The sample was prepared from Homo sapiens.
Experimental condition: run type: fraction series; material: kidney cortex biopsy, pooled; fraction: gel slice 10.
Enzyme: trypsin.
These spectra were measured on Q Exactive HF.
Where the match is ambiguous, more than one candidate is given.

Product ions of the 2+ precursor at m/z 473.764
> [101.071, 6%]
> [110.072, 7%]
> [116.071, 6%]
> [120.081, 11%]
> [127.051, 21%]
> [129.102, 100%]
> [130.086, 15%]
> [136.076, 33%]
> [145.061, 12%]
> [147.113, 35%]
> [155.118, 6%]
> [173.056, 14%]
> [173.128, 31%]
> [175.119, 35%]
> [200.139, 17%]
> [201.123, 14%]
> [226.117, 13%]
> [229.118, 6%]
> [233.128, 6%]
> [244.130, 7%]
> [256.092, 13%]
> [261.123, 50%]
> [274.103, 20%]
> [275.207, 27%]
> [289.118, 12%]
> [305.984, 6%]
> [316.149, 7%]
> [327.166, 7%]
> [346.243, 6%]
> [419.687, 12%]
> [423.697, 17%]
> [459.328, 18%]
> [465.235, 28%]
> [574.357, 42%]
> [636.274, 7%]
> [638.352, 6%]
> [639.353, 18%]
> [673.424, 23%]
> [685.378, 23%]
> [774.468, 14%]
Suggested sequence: GDTVDLAKK
Certainty: high
Mods: none
Source protein: Alpha-N-acetylglucosaminidase (NAGLU, P54802)
Protein positions: 721-729
Observed mass: 945.513 Da
Residues the ladder does not order: G1-D2
Assignments: {"y1-H2O": 129.102, "y1-NH3": 130.086, "a2": 145.061, "y1": 147.113, "b2": 173.056, "b3-H2O": 256.092, "b3": 274.103, "y2": 275.207, "internal DTV": 316.149, "y3": 346.243, "y4": 459.328, "y5": 574.357, "y6": 673.424, "y7": 774.468}